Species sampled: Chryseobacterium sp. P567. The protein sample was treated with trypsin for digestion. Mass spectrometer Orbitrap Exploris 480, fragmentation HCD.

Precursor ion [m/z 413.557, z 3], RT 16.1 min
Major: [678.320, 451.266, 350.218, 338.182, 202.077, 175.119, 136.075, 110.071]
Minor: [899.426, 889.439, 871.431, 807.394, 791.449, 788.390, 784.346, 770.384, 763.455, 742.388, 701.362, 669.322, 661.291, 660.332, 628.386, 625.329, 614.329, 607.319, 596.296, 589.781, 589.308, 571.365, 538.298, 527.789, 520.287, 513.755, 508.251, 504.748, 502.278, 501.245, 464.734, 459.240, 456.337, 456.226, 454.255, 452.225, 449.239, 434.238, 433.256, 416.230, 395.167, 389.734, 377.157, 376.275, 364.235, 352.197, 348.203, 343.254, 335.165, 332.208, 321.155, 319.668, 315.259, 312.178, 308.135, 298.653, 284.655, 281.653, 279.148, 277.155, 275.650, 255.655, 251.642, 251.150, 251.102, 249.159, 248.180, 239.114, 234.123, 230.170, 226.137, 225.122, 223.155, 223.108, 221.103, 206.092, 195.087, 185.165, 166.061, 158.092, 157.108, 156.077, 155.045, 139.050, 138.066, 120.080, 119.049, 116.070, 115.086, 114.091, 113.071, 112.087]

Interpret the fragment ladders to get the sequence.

The precursor's neutral mass is 1237.649 Da, given m/z 413.557 and charge 3+.

Starting from water plus a proton (19.018), the y series reads from the C-terminus:
y1 175.119: +156.101 = R
y2 338.182: +163.063 = Y
y4 614.329: +276.147 = a mass that would fit L/I + Y
y5 701.362: +87.033 = S
y7 889.439: +188.077 = a mass that would fit G + M, or S + T
Delta (MH+ - last y): 349.22 = a gap, left open

Reading from the N-terminal end, the b series starts at a proton (1.007):
b? 350.218: +349.211 = a gap, left open
b? 451.266: +101.048 = T
b? 538.298: +87.032 = S
b? 625.329: +87.031 = S
b? 788.390: +163.061 = Y
Gap from the last b ion to MH+ - H2O: 432.26 = a gap, left open

Across the two ladders, b 788.390 to the complement of y 338.182: 113.09 = L/I

What the steps support is {349.211}TSSYLYR; they leave the rest open. L stands for leucine or isoleucine, which have the same mass.

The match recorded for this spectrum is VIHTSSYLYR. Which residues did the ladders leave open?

VIH accounts for the 349.211 gap (calc. 349.211).
Whole peptide: calculated 1237.646 Da, measured 1237.649.

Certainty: 99%
Fragment annotation: imm(H) (110.071), imm(R-NH3) (112.087), imm(Y) (136.075), y1-H2O (157.108), y1-NH3 (158.092), y1 (175.119), a2 (185.165), int HT-H2O (221.103), int SY-CO (223.108), int IH-CO (223.155), b4^2+ (226.137), int HT (239.114), int YL-CO (249.159), int SY (251.102), int IH (251.150), int YL (277.155), y2-NH3 (321.155), b3-H2O (332.208), y2 (338.182), b3 (350.218), int IHT (352.197), b4-H2O (433.256), y3-NH3 (434.238), b4 (451.266), y8-H2O^2+ (504.748), y8^2+ (513.755), b5-H2O (520.287), b5 (538.298), b6-H2O (607.319), y4 (614.329), b6 (625.329), y5 (701.362), b7-H2O (770.384), b7 (788.390), y7-H2O (871.431), y7 (889.439)